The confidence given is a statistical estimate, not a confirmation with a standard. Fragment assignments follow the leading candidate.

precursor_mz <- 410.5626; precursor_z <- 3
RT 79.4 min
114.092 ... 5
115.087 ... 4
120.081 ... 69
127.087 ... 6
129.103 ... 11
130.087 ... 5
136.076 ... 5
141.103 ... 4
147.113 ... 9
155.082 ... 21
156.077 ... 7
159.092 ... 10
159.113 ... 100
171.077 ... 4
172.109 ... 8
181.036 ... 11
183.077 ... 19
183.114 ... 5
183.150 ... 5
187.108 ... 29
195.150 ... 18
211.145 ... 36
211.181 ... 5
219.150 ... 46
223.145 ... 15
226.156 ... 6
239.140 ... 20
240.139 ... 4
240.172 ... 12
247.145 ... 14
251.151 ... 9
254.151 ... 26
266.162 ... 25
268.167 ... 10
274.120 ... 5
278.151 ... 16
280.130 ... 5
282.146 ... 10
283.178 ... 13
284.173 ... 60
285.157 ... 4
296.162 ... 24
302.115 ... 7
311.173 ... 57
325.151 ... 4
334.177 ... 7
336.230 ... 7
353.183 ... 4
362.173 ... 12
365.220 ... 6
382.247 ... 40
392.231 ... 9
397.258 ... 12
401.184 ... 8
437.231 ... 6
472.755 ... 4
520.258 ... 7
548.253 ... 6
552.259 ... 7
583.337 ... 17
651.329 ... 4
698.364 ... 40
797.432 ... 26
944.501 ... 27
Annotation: 120.081 (imm F); 129.103 (y1-H2O); 130.087 (y1-NH3); 147.113 (y1); 159.092 (imm W); 159.113 (a2); 187.108 (b2); 219.150 (int. VF-CO); 247.145 (int. VF); 251.151 (int. IH); 266.162 (y2-H2O); 268.167 (b3-H2O); 274.120 (int. DW-CO); 284.173 (y2); 302.115 (int. DW); 334.177 (int. SVF); 362.173 (int. FVD); 397.258 (y3); 401.184 (int. VDW); 437.231 (int. WIH); 472.755 (y7++); 548.253 (int. FVDW); 552.259 (int. DWIH); 583.337 (y4); 698.364 (y5); 797.432 (y6); 944.501 (y7)
Assignment: VSVFVDWIHK
Assignment confidence: near certain, 99%
Monoisotopic mass: 1228.6604 Da; Error: +4.5 ppm; Intensity explained: 56%; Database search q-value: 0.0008; Precursor neutral mass: 1228.666 Da

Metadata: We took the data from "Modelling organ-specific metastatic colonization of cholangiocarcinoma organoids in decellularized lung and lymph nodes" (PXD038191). Sample: Homo sapiens. The sample: material: decellularized lung tissue. Peptides were produced with trypsin as the protease. Acquisition details: instrument Orbitrap Fusion Lumos, fragmentation HCD.